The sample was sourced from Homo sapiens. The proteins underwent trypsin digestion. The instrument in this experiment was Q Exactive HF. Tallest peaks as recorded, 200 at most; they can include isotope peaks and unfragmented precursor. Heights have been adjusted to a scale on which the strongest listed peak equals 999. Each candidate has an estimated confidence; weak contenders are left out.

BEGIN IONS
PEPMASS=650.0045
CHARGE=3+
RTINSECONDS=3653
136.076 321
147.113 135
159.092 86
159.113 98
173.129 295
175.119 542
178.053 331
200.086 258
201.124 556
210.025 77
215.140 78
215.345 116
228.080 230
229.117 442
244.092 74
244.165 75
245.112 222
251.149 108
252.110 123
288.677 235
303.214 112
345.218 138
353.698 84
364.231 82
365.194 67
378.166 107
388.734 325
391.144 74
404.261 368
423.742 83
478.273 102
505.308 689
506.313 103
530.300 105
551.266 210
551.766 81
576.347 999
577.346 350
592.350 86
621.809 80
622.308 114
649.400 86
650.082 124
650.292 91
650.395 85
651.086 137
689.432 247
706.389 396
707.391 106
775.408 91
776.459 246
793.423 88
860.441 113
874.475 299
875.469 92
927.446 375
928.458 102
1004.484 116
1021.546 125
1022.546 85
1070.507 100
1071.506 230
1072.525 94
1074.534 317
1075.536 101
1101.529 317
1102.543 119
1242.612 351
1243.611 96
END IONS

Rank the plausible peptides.
VELLHNPAFC[+47.9847]SLATTKR [high]

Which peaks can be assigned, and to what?
y1 175.119; a2 201.124; b2 229.117; internal LH 251.149; internal HN 252.110; y5++ 288.677; y2 303.214; y6++ 345.218; b6++ 353.698; internal LLH 364.231; internal LHN 365.194; y7++ 388.734; y3 404.261; internal LLHN 478.273; y4 505.308; y4 M+1 506.313; y5 576.347; y5 M+1 577.346; b5 592.350; y11++ 621.809; y11++ M+1 622.308; y6 689.432; b6 706.389; b6 M+1 707.391; y7 776.459; y15++ 860.441; b8 874.475; y8 927.446; b9 1021.546; b9 M+1 1022.546; y9 1074.534; y9 M+1 1075.536; y11 1242.612; y11 M+1 1243.611

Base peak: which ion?
m/z 576.347 is labelled y5, which refers to the last 5 residues (ATTKR), charge 1+.